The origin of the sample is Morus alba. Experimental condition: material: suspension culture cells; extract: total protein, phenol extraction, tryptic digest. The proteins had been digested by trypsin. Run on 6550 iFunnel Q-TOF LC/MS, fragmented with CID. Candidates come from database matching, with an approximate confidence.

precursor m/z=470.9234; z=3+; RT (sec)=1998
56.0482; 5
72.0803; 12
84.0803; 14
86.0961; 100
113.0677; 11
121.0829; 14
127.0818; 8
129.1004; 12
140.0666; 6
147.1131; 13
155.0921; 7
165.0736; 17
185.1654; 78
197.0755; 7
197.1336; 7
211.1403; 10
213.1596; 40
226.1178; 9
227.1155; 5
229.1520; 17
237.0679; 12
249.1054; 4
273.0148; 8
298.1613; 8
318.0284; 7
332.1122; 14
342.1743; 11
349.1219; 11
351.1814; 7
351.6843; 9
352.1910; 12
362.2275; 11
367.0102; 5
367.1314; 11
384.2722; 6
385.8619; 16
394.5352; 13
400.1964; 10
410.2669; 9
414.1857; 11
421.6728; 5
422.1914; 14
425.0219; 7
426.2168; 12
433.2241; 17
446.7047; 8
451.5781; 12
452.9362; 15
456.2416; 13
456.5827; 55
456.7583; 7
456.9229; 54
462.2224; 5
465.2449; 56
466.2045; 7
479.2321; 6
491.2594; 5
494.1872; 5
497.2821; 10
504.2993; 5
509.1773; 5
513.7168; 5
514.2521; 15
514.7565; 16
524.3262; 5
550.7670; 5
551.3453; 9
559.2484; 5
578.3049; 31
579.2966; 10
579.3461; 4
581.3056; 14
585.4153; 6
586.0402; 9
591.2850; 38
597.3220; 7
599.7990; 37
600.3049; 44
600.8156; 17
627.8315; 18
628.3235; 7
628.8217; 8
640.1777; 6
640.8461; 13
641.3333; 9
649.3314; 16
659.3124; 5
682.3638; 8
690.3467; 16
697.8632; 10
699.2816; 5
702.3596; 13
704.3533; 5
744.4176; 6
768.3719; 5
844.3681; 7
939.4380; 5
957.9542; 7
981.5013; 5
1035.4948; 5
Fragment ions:
147.1131 → y1
497.2821 → y4
342.1743 → y6(2+)
422.1914 → y7(2+)
514.2521 → y9(2+)
599.7990 → y10(2+)
649.3314 → y11(2+)
433.2241 → y11(3+)
213.1596 → b2
129.1004 → y1-18
229.1520 → y2-17
939.4380 → y8-17
591.2850 → y10-17(2+)
551.3453 → b5-17
185.1654 → a2
465.2449 → prec-17(3+)
466.2045 → DHNV internal
72.0803 → Imm-V
84.0803 → Imm-K-17
86.0961 → Imm-L/I
514.7565 → y9(2+) M+1
600.3049 → y10(2+) M+1
Top candidate: LVK[Carbamyl]ALC[Carbamidomethyl]ADHNVK [high, 90%]
PTMs: carbamylation on K3 and carbamidomethylation on C6; Theoretical neutral mass: 1409.7449 Da; Mass error: +2.4 ppm; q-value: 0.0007; Residues whose order the peaks leave open: A4-L5, A7-D8, H9-V11